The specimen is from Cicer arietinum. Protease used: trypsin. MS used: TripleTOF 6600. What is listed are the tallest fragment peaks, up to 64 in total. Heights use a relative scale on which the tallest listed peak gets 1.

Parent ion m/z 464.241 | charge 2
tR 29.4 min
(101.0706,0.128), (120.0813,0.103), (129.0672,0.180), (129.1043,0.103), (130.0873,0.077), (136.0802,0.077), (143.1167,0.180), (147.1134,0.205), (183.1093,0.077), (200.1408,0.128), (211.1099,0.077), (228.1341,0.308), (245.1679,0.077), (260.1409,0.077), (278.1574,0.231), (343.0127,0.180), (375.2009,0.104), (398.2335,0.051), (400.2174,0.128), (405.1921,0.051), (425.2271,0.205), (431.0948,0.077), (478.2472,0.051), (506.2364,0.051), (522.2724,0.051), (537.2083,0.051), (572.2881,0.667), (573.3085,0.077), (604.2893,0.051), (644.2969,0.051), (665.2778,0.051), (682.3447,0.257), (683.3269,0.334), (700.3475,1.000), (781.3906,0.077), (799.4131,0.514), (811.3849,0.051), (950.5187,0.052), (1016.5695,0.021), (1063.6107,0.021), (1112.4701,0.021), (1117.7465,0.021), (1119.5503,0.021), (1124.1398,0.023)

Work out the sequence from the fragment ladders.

For the precursor at m/z 464.241 in charge state 2+, the neutral mass is 926.467 Da.

We read the y series from the C-terminus, starting from water plus a proton (19.018):
y1 147.1134: +128.0956 = K
y2 278.1574: +131.0440 = M
y3 425.2271: +147.0697 = F
y4 572.2881: +147.0610 = F
y5 700.3475: +128.0594 = Q
y6 799.4131: +99.0656 = V
From the end of the y ladder to the whole peptide (MH+): 128.06 = perhaps Q, or A + G (order unknown)

b ladder from the N-terminus, baseline proton = 1.007:
b? 129.0672: +128.0599 = perhaps Q, or A + G (order unknown)
b? 228.1341: +99.0669 = V

The steps fix [gap 128.0599]VQFFMK, where a mass stands for residues that they leave open.

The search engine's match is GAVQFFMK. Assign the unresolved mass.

The gap of 128.0599 is GA, calculated 128.059.
Whole peptide: calculated 926.468 Da, measured 926.467.

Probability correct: 99%
Assigned peaks: 147.1134 y1 | 278.1574 y2 | 425.2271 y3 | 572.2881 y4 | 700.3475 y5 | 799.4131 y6 | 400.2174 y6^2+ | 129.0672 b2 | 228.1341 b3 | 129.1043 y1-H2O | 130.0873 y1-NH3 | 683.3269 y5-NH3 | 101.0706 a2 | 200.1408 a3 | 522.2724 int(VQFF) | 120.0813 immonium F